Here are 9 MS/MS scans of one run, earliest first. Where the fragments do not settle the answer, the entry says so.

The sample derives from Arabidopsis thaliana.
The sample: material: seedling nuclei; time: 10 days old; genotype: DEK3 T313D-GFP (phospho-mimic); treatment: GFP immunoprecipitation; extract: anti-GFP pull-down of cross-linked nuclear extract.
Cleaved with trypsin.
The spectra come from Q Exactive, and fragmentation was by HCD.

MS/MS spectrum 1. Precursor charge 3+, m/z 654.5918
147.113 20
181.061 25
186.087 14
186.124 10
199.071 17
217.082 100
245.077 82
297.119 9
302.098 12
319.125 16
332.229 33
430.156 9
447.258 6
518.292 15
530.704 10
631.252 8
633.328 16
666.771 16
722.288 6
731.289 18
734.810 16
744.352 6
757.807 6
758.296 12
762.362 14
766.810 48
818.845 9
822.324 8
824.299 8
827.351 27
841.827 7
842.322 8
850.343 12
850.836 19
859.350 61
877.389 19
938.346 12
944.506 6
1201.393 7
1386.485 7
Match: no reliable match

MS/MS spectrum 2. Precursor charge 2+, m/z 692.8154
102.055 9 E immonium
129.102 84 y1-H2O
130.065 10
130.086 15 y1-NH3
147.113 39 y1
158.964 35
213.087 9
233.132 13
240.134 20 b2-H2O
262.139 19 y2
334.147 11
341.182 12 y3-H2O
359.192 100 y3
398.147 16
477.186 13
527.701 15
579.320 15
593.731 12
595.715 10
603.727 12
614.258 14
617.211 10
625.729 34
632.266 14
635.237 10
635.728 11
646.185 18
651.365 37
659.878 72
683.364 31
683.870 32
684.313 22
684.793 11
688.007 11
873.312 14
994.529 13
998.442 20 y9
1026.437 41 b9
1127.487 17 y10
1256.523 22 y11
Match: KEEEN[Ammonia-loss]ENGIPDK
Estimated confidence: 0.35
Other possibilities: KEEENEN[Ammonia-loss]GIPDK (0.35)
The fragments leave the site open.

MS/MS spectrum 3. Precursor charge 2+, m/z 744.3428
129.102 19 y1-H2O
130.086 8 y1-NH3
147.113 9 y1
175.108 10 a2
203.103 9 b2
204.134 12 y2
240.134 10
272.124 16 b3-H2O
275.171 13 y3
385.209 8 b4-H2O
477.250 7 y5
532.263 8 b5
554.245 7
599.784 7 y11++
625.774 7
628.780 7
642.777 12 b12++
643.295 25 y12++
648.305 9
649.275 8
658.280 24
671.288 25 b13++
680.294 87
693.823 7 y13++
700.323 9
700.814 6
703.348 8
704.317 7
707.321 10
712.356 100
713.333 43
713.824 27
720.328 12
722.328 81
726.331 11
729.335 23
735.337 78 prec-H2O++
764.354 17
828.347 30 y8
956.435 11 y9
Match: TTSLEKPSEAMAGK plus a potassium ion in place of a proton (+37.956 Da), site not determined
Estimated confidence: 0.90
Other possibilities: none found

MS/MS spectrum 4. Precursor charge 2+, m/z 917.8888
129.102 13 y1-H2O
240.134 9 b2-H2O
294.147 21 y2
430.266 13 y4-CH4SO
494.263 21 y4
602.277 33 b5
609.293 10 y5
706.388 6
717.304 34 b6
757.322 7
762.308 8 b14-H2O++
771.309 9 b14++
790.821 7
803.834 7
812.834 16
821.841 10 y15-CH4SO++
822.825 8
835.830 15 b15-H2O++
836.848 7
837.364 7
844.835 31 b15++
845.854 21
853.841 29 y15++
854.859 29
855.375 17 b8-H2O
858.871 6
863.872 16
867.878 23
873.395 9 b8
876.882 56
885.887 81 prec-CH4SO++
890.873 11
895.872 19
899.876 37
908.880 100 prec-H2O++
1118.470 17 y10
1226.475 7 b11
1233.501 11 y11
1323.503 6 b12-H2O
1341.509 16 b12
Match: KEQTDDGVSVEDTVM[Oxidation]K and a calcium ion in place of two protons (+37.947 Da), position not fixed by the fragments
Estimated confidence: 0.90
Other possibilities: none found

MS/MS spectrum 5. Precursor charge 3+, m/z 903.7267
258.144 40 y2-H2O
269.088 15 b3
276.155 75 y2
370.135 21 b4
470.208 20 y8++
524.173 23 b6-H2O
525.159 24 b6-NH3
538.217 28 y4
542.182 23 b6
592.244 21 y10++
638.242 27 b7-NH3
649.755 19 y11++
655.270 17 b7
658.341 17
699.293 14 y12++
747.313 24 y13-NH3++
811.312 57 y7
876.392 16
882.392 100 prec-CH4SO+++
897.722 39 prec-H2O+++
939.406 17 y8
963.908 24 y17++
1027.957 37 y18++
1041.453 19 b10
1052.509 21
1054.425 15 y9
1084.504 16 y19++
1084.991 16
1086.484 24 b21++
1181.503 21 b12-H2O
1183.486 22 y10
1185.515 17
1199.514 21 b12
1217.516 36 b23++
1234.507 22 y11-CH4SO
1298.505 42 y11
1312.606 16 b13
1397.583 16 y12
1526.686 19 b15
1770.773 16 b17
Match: D[Dehydrated]GNTGDIKEEGTLVDEDKGTDM[Oxidation]DEK
Estimated confidence: 0.65
Other possibilities: DGNTGD[Dehydrated]IKEEGTLVDEDKGTDM[Oxidation]DEK (0.15); DGNT[Dehydrated]GDIKEEGTLVDEDKGTDM[Oxidation]DEK (0.05)
The fragments leave the site open.

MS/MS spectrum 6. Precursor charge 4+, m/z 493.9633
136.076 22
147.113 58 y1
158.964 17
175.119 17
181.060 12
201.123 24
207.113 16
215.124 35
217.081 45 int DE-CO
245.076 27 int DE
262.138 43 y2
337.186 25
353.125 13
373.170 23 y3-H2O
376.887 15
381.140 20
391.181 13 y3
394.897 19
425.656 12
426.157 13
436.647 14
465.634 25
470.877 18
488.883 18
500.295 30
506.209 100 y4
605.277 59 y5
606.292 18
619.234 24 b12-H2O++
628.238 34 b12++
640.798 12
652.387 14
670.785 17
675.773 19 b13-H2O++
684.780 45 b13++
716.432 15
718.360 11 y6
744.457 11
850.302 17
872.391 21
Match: DGNTGDIKEEGTLVDEDK plus a calcium ion in place of two protons (+37.947 Da), site not determined
Estimated confidence: 0.40
Other possibilities: none found

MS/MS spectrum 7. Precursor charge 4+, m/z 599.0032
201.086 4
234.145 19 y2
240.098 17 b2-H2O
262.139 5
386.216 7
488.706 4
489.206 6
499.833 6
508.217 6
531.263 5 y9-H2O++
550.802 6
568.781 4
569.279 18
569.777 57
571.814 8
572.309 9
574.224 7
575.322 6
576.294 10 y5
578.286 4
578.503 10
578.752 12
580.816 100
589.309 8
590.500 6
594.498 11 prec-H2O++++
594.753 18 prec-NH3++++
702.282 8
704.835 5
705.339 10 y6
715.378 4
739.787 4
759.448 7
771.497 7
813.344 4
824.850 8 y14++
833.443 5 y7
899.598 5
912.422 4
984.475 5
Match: EQTDDGVSVEDTVM[Oxidation]KENVESK, carrying a calcium ion in place of two protons (+37.947 Da) at an undetermined site
Estimated confidence: 0.40
Other possibilities: none found

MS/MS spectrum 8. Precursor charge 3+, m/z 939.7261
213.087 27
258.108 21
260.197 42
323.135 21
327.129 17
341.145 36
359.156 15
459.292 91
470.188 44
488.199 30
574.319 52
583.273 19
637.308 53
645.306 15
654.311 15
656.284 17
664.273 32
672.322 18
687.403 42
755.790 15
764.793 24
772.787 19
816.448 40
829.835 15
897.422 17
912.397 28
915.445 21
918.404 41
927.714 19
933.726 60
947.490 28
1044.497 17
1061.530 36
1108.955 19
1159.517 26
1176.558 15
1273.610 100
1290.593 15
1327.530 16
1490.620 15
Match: not identified

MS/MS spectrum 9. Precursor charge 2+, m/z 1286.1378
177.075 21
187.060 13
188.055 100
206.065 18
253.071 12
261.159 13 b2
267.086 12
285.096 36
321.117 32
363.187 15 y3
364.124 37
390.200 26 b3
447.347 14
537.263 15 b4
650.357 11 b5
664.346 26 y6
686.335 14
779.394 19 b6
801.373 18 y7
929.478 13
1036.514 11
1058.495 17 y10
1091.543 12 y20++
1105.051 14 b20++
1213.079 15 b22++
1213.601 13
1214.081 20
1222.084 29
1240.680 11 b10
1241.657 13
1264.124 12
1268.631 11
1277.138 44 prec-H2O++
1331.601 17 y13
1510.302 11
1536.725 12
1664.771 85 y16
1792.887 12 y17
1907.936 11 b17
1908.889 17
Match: LFEFLEKPHVTGDVTGDTTVSEK, carrying a sodium ion in place of a proton (+21.982 Da) at an undetermined site
Estimated confidence: 0.90
Other possibilities: none found